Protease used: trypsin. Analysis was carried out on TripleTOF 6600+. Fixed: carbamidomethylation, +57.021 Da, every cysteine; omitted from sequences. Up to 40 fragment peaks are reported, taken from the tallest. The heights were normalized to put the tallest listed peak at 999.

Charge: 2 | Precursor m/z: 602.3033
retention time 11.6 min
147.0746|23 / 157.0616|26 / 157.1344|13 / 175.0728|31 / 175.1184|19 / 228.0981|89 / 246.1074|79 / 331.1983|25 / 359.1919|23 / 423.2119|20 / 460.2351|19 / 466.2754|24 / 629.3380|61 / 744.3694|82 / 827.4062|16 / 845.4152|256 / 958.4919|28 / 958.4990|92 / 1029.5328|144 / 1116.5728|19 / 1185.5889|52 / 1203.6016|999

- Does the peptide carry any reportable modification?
  Nope.

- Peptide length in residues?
  The peptide is 10 residues long.

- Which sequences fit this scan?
  SSALTDYYKR
Est. probability: 0.99

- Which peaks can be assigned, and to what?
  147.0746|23 [a2] / 157.0616|26 [b2-H2O] / 157.1344|13 [unknown] / 175.0728|31 [b2] / 175.1184|19 [y1] / 228.0981|89 [b3-H2O] / 246.1074|79 [b3] / 331.1983|25 [a4] / 359.1919|23 [b4] / 423.2119|20 [y6 2+] / 460.2351|19 [b5] / 466.2754|24 [y3] / 629.3380|61 [y4] / 744.3694|82 [y5] / 827.4062|16 [y6-H2O] / 845.4152|256 [y6] / 958.4919|28 [unknown] / 958.4990|92 [y7] / 1029.5328|144 [y8] / 1116.5728|19 [y9] / 1185.5889|52 [unknown] / 1203.6016|999 [precursor]